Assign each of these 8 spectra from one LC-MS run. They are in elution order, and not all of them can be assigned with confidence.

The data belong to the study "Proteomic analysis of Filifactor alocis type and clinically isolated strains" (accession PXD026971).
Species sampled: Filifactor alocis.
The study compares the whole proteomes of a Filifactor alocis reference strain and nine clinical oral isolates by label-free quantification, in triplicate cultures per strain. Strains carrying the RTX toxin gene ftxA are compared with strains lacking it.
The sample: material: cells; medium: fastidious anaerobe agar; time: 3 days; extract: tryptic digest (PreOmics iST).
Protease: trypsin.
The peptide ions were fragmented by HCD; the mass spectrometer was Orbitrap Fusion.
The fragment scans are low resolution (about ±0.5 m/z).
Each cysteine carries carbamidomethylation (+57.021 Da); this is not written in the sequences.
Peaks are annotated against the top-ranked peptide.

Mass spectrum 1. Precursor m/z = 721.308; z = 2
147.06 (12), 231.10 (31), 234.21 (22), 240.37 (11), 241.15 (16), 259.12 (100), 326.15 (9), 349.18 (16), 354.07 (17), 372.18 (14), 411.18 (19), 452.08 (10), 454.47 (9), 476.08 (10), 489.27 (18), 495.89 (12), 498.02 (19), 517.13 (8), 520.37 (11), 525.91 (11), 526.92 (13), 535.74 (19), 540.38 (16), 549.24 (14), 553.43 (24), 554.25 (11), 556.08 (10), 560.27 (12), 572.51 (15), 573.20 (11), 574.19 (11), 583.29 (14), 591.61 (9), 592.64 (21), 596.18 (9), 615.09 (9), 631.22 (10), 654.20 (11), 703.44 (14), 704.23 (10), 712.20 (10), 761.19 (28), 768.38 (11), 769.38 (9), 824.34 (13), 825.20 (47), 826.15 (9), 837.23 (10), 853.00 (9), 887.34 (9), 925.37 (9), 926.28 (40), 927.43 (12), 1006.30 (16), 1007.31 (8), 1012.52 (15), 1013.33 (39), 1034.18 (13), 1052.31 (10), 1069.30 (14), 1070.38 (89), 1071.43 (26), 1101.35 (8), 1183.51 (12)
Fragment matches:
  147.06 y1
  234.21 y2
  349.18 y3
  553.43 y5
  654.20 y6
  768.38 y7
  825.20 y8
  926.28 y9
  1013.33 y10
  1070.38 y11
  535.74 y11(2+)
  1183.51 y12
  259.12 b2
  372.18 b3
  241.15 b2-18
  354.07 b3-18
  411.18 b4-18
  231.10 a2
  712.20 p-18(2+)
  554.25 y5 isotope
  826.15 y8 isotope
  927.43 y9 isotope
  1071.43 y11 isotope
Peptide call: EEIGSTGNTGM(+15.99)N(+0.98)SK
Reliability: very strong, 99%

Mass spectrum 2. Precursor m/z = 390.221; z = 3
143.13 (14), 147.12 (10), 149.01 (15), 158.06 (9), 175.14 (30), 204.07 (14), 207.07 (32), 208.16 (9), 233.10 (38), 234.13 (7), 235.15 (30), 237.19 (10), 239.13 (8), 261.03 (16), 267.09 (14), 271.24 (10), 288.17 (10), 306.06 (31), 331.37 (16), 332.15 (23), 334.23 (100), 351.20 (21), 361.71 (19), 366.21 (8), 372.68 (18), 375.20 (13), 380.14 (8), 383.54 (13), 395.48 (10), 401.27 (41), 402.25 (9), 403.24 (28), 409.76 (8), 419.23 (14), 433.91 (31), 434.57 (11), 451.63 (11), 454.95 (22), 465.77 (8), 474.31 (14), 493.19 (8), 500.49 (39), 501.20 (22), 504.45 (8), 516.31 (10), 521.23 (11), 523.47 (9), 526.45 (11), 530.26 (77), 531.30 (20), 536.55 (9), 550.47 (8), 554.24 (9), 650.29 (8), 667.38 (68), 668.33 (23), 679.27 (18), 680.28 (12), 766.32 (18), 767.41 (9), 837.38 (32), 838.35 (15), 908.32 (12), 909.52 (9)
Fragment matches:
  175.14 y1
  288.17 y2
  401.27 y3
  530.26 y4
  667.38 y5
  334.23 y5(2+)
  837.38 y7
  419.23 y7(2+)
  454.95 y8(2+)
  536.55 y9(2+)
  261.03 b2
  332.15 b3
  403.24 b4
  158.06 y1-17
  233.10 a2
  402.25 y3 isotope
  531.30 y4 isotope
  668.33 y5 isotope
  838.35 y7 isotope
Peptide call: PYAAVHEILR
Reliability: very strong, 99%

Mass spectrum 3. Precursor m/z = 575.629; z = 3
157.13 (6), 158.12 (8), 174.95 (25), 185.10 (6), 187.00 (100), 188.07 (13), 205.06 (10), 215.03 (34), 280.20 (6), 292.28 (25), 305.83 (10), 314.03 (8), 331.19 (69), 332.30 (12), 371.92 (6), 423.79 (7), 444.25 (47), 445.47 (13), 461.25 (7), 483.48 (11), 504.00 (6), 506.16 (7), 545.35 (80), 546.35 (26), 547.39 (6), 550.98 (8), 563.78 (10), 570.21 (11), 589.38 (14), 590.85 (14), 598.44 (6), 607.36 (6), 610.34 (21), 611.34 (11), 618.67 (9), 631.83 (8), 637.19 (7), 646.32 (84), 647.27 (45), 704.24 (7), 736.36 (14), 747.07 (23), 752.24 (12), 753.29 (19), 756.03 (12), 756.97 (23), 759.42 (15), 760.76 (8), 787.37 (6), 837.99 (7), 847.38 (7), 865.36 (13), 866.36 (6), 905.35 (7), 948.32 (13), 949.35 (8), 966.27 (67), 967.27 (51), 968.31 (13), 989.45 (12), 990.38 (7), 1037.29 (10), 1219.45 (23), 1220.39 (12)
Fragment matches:
  174.95 y1
  331.19 y3
  444.25 y4
  545.35 y5
  646.32 y6
  759.42 y7
  989.45 y9
  1219.45 y11
  610.34 y11(2+)
  756.03 y13(2+)
  215.03 b2
  506.16 b4
  607.36 b5
  736.36 b6
  966.27 b8
  483.48 b8(2+)
  590.85 b10(2+)
  158.12 y1-17
  314.03 y3-17
  747.07 y13-18(2+)
  948.32 b8-18
  187.00 a2
  546.35 y5 isotope
  647.27 y6 isotope
  949.35 b8-18 isotope
  967.27 b8 isotope
  990.38 y9 isotope
  1220.39 y11 isotope
Peptide call: DVYKTEN(+0.98)DITTLGVR
Reliability: very strong, 98%

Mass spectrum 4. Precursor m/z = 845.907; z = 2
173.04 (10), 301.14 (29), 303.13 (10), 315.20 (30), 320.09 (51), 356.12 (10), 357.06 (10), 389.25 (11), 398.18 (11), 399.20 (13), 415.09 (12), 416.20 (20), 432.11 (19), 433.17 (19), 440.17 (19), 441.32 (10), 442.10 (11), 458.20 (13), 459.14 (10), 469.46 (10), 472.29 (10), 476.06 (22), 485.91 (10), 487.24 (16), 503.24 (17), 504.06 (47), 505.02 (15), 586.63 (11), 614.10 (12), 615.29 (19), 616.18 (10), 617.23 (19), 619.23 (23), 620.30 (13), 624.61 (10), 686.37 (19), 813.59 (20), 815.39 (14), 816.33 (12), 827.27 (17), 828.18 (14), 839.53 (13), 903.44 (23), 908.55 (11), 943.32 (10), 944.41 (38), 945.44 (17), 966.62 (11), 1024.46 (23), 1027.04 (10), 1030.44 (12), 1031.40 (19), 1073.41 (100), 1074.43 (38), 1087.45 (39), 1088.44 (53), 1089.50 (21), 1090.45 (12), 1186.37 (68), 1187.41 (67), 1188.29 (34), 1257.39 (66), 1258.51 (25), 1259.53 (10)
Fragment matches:
  315.20 y3
  416.20 y4
  487.24 y5
  615.29 y7
  686.37 y8
  815.39 y9
  944.41 y10
  1073.41 y11
  1186.37 y12
  1257.39 y13
  173.04 b2
  320.09 b3
  433.17 b4
  504.06 b5
  617.23 b6
  398.18 y4-18
  415.09 b4-18
  399.20 y4-17 or y9-18(2+)
  505.02 b5 isotope
  616.18 y7 isotope
  945.44 y10 isotope
  1074.43 y11 isotope
  1258.51 y13 isotope
Peptide call: DGM(+15.99)LAIEEEAGAATPAK picked at isotope +1
Reliability: very strong, 99%

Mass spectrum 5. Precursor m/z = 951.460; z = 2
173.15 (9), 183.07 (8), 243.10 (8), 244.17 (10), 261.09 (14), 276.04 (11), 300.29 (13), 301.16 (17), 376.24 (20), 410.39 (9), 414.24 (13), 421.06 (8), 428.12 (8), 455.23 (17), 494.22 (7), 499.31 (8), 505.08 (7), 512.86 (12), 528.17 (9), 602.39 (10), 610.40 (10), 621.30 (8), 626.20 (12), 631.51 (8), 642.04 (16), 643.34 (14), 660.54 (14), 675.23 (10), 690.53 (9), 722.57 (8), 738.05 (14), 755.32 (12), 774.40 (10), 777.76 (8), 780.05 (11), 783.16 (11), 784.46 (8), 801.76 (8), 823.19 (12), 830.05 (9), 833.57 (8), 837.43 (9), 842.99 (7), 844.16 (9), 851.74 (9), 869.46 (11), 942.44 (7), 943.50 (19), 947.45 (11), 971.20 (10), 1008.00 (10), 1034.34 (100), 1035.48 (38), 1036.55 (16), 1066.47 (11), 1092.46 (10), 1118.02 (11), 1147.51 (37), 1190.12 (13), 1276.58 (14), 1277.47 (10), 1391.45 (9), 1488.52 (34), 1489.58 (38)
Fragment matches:
  261.09 y2
  376.24 y3
  602.39 y5
  1034.34 y9
  1147.51 y10
  1276.58 y11
  1391.45 y12
  1488.52 y13
  801.76 y14(2+)
  300.29 b3
  414.24 b4
  626.20 b6
  755.32 b7
  243.10 y2-18
  494.22 b5-17
  738.05 b7-17
  947.45 b9-18
  942.44 p-18(2+)
  1035.48 y9 isotope
  1277.47 y11 isotope
  1489.58 y13 isotope
Peptide call: LGENPDELPN(+0.98)GYLIDNK
Reliability: moderate, 75%
Also possible: another sequence or form (very weak, 25%)

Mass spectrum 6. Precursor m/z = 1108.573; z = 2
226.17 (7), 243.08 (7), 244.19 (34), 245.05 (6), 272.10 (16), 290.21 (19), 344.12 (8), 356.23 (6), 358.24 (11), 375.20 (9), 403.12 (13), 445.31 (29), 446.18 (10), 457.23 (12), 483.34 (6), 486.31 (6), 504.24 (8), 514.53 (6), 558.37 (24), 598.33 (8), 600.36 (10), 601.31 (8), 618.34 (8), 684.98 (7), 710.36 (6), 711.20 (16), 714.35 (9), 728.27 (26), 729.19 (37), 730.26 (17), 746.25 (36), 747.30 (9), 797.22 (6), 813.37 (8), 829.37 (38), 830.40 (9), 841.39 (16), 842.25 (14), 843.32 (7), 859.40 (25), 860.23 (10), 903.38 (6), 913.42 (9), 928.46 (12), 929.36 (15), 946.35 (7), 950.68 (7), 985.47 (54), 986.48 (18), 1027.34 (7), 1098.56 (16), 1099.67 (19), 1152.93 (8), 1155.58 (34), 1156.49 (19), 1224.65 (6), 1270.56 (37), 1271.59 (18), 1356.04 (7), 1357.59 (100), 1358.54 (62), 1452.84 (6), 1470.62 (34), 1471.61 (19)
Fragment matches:
  244.19 y2
  358.24 y3
  445.31 y4
  558.37 y5
  829.37 y8
  928.46 y9
  985.47 y10
  1098.56 y11
  1155.58 y12
  1270.56 y13
  1357.59 y14
  1470.62 y15
  290.21 b3
  403.12 b4
  504.24 b5
  618.34 b6
  746.25 b7
  859.40 b8
  946.35 b9
  226.17 y2-18
  710.36 y7-18
  711.20 y7-17
  1452.84 y15-18
  272.10 b3-18
  486.31 b5-18
  600.36 b6-18
  729.19 b7-17
  841.39 b8-18
  929.36 b9-17
  375.20 a4
  728.27 y7 or b7-18
  1099.67 p-18(2+)
  446.18 y4 isotope
  730.26 b7-17 isotope
  747.30 b7 isotope
  830.40 y8 isotope
  860.23 b8 isotope
  986.48 y10 isotope
  1156.49 y12 isotope
  1358.54 y14 isotope
Peptide call: SSDITNQISN(+0.98)GIGVTGIISNPK
Reliability: strong, 95%

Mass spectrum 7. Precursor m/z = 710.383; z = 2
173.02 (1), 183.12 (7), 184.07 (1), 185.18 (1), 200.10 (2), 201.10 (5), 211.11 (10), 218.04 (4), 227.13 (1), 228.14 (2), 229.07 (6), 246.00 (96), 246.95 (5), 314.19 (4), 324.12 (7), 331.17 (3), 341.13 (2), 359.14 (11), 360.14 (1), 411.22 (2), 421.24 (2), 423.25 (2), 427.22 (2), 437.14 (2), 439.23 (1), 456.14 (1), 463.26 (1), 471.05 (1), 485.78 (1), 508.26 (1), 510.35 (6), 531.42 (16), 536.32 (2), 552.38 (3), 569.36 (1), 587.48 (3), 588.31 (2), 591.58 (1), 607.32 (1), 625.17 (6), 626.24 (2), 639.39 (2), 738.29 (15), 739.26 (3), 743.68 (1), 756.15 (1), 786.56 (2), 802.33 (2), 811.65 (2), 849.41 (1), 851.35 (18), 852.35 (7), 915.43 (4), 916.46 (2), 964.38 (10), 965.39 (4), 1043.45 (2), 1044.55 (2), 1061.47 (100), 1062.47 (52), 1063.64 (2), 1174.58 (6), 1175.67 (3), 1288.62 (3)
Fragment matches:
  510.35 y4
  625.17 y5
  738.29 y6
  851.35 y7
  964.38 y8
  1061.47 y9
  531.42 y9(2+)
  1174.58 y10
  1288.62 y11
  246.00 b2
  359.14 b3
  1043.45 y9-18
  229.07 b2-17
  218.04 a2
  331.17 a3
  360.14 b3 isotope
  626.24 y5 isotope
  739.26 y6 isotope
  852.35 y7 isotope
  965.39 y8 isotope
  1062.47 y9 isotope
  1175.67 y10 isotope
Peptide call: MNIPIILDSFEK
Reliability: very strong, 99%

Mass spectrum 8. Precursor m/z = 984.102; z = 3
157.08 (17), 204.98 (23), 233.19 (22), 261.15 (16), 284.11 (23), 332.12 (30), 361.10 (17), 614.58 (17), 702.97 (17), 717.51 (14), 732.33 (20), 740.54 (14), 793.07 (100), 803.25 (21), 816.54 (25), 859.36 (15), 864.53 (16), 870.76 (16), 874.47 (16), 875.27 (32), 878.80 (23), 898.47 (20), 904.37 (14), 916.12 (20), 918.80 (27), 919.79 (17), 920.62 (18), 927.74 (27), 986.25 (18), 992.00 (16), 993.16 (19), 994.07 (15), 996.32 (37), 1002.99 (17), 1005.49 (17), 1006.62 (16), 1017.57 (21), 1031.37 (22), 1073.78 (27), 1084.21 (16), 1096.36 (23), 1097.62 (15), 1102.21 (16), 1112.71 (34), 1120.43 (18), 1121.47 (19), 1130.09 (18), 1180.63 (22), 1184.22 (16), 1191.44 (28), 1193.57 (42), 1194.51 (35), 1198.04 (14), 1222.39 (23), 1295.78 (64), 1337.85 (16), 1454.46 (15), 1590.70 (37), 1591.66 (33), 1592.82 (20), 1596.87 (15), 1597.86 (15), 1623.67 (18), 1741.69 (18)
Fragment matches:
  284.11 y2
  732.33 y6
  803.25 y7
  874.47 y8
  1005.49 y9
  1120.43 y10
  1191.44 y11
  1623.67 y15
  992.00 y18(2+)
  1073.78 y19(2+)
  1130.09 y20(2+)
  1295.78 y23(2+)
  233.19 b2
  361.10 b3
  916.12 b16(2+)
  1741.69 b15-18
  204.98 a2
Peptide call: TMQPYAIYN(+0.98)EDGLDFADMAAYVADHK
Reliability: moderate, 75%
Also possible: another sequence or form (very weak, 25%)